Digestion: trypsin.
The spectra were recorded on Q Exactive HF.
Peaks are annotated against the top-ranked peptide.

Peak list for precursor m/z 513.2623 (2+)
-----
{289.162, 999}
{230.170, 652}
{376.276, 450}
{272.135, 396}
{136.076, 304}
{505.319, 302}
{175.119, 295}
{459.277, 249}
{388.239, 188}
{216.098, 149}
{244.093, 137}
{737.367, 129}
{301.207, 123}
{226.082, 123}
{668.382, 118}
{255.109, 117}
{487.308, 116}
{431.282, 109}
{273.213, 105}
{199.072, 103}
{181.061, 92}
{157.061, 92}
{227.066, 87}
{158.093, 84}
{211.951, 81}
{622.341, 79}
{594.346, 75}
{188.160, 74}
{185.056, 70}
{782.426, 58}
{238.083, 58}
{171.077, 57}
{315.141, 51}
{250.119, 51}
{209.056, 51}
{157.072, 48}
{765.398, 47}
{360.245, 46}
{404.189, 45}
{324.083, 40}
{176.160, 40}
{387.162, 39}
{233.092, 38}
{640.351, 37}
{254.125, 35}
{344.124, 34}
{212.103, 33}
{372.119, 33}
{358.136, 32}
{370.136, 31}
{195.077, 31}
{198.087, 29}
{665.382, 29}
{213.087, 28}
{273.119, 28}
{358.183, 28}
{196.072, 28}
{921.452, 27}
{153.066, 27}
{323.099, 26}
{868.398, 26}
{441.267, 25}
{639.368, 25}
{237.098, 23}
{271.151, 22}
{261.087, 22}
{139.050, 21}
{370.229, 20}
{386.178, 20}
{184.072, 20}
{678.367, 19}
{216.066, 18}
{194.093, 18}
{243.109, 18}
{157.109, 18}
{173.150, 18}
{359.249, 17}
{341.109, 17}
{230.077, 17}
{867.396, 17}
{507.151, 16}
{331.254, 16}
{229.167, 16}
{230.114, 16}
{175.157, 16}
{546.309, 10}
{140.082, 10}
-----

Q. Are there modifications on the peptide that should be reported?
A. Yes, the peptide has a TMT 6/10/11-plex tag on the N-terminus and deamidation on N5.

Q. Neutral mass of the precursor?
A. First m/z − 1.00728, then × 2: 1024.510 Da.

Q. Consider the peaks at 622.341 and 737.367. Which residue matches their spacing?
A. It works out to 115.026, which fits asparagine (N) with deamidation (residue mass 115.027).

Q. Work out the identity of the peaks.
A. {"y1+": 175.119, "y2+": 289.162, "y3+": 404.189, "b1+": 301.207, "b2+": 388.239, "b3+": 459.277, "b4+": 622.341, "b5+": 737.367, "y1-H2O+": 157.109, "y1-NH3+": 158.093, "y2-H2O+": 271.151, "y2-NH3+": 272.135, "y3-H2O+": 386.178, "y3-NH3+": 387.162, "b2-H2O+": 370.229, "b3-H2O+": 441.267, "a1+": 273.213, "a2+": 360.245, "a3+": 431.282, "a4+": 594.346, "internal N(deam)N": 230.077, "imm. Y": 136.076, "intact tag": 230.170}

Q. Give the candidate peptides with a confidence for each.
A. (tmt)-ASAYN(deam)NR (prob. 99%)

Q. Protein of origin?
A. Tetratricopeptide repeat protein 36 (Ttc36, Q8VBW8), residues 82 to 88.

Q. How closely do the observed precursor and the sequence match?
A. m/z (calc) = 513.2643; error = -3.9 ppm.

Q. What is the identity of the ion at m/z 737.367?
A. Peak at m/z 737.367, assigned b5+: the first 5 residues (ASAYN), charge 1+.